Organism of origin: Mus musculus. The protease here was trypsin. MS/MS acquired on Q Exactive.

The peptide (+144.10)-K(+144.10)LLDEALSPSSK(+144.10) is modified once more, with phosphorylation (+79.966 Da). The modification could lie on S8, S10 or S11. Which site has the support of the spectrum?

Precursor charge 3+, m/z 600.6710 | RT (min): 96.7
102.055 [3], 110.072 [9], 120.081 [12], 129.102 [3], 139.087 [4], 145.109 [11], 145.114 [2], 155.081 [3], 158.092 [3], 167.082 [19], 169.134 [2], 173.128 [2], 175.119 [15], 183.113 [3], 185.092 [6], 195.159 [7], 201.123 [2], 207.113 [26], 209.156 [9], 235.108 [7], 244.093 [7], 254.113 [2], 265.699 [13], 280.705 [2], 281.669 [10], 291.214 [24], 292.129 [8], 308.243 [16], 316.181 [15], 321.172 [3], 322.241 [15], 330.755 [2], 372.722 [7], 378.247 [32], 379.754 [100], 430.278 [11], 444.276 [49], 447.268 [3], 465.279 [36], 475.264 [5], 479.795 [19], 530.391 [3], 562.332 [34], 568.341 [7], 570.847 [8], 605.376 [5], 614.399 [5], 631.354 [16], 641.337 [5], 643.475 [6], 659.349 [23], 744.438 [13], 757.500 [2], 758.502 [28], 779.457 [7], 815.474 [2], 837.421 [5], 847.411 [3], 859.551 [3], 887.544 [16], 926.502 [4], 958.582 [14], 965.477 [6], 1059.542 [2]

Answer: S8 ((+144.10)-K(+144.10)LLDEALS(+79.97)PSSK(+144.10)). Putting the modification on S8 matches y4++ at 281.669, y3 at 465.279 and y4 at 562.332; putting it on S10 does not. Take y2 at 378.247, y3 at 465.279 and y4 at 562.332: this evidence fits S8 and not S11.

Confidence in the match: 99%
Fragment annotation: E immonium 102.055 | intact tag 145.109 | int PS-H2O 167.082 | int PS 185.092 | b1++ 209.156 | b2++ 265.699 | y4++ 281.669 | y1 291.214 | y5-H3PO4++ 316.181 | b3++ 322.241 | y6-H3PO4++ 372.722 | y2 378.247 | b4++ 379.754 | b5++ 444.276 | y3-H2O 447.268 | y3 465.279 | b6++ 479.795 | b2 530.391 | y4 562.332 | b8-H3PO4++ 570.847 | y5-H3PO4 631.354 | b3 643.475 | y6-H3PO4 744.438 | b4 758.502 | y7-H3PO4 815.474 | a5 859.551 | b5 887.544 | b6 958.582 | y9-H3PO4 1059.542